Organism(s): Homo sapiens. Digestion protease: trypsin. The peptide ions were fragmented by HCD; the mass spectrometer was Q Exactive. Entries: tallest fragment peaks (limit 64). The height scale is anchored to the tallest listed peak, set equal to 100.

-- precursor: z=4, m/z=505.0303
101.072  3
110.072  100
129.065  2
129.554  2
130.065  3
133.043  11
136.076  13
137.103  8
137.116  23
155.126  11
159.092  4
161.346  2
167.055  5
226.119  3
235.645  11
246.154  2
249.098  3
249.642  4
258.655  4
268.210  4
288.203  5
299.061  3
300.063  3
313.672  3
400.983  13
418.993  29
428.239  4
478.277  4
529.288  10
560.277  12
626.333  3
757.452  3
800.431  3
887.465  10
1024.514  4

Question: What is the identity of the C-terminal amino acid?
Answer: Lysine, K.

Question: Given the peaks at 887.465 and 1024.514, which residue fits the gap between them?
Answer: The residue mass of histidine (H) is 137.059, which matches the gap of 137.049.

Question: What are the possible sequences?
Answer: K[+8.0142]IEHGALVHHSGTITC[+57.0215]LK[+8.0142]
P(correct): 0.99

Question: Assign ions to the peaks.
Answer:
- y1, 155.126
- y2, 268.210
- y3, 428.239
- y4, 529.288
- y7, 800.431
- y8, 887.465
- y9, 1024.514
- b4++, 258.655
- b7, 757.452
- y1-H2O, 137.116
- b6-H2O++, 313.672
- internal GA-CO, 101.072
- internal GA, 129.065
- imm(H), 110.072
- imm(C(cam)), 133.043

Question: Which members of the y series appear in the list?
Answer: y1, y2, y3, y4, y7, y8 and y9.

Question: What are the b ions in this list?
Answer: b4 and b7.

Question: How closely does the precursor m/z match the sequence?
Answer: Computed m/z 505.0300, giving +0.6 ppm error.